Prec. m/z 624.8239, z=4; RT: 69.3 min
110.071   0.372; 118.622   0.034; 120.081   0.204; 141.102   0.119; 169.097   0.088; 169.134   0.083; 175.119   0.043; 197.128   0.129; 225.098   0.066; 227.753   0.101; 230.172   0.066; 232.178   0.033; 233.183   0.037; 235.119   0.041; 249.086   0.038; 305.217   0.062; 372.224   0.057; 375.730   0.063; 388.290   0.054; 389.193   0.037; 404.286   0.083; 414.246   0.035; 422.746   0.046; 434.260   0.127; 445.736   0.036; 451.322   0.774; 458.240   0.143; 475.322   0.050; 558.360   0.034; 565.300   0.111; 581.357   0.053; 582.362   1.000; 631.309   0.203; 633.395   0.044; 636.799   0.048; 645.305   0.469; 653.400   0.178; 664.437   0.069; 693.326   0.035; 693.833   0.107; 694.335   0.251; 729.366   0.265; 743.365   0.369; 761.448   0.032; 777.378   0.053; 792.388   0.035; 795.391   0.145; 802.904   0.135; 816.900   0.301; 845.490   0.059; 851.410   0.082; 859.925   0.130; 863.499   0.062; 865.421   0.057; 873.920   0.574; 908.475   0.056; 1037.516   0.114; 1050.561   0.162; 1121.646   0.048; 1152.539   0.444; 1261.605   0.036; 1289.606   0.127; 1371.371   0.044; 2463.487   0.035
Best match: [TMTpro]-EMETLEDHPVFNPAMK[TMTpro] - confident, 99%
Calculated monoisotopic mass: 2495.2686 Da
Precursor mass error: -0.8 ppm
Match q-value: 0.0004
Protein match: ATP-dependent RNA helicase DHX29 (DHX29, Q7Z478)
Position in protein: 303-318
Stretches of unproven order: E3-T4
Peaks accounted for:
110.071   0.372 "H immonium"; 118.622   0.034 "none"; 120.081   0.204 "F immonium"; 141.102   0.119 "internal PA-CO"; 169.097   0.088 "internal PA"; 169.134   0.083 "internal PV-CO"; 175.119   0.043 "none"; 197.128   0.129 "internal PV"; 225.098   0.066 "none"; 227.753   0.101 "none"; 230.172   0.066 "none"; 232.178   0.033 "none"; 233.183   0.037 "none"; 235.119   0.041 "internal HP"; 249.086   0.038 "none"; 305.217   0.062 "intact tag"; 372.224   0.057 "none"; 375.730   0.063 "y4++"; 388.290   0.054 "none"; 389.193   0.037 "none"; 404.286   0.083 "none"; 414.246   0.035 "none"; 422.746   0.046 "none"; 434.260   0.127 "b1"; 445.736   0.036 "none"; 451.322   0.774 "y1"; 458.240   0.143 "internal PVFN"; 475.322   0.050 "none"; 558.360   0.034 "none"; 565.300   0.111 "b2"; 581.357   0.053 "none"; 582.362   1.000 "y2"; 631.309   0.203 "none"; 633.395   0.044 "none"; 636.799   0.048 "none"; 645.305   0.469 "b8++"; 653.400   0.178 "y3"; 664.437   0.069 "none"; 693.326   0.035 "none"; 693.833   0.107 "b9++"; 694.335   0.251 "none"; 729.366   0.265 "none"; 743.365   0.369 "b10++"; 761.448   0.032 "none"; 777.378   0.053 "b4-H2O"; 792.388   0.035 "none"; 795.391   0.145 "b4"; 802.904   0.135 "none"; 816.900   0.301 "b11++"; 845.490   0.059 "none"; 851.410   0.082 "none"; 859.925   0.130 "none"; 863.499   0.062 "none"; 865.421   0.057 "none"; 873.920   0.574 "b12++"; 908.475   0.056 "b5"; 1037.516   0.114 "b6"; 1050.561   0.162 "none"; 1121.646   0.048 "none"; 1152.539   0.444 "b7"; 1261.605   0.036 "a8"; 1289.606   0.127 "b8"; 1371.371   0.044 "none"; 2463.487   0.035 "none"

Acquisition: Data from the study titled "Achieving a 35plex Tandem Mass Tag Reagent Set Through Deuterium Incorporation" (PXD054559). Sample from Homo sapiens. Sample conditions: material: cells. The protease used was trypsin. Precursors were fragmented using HCD.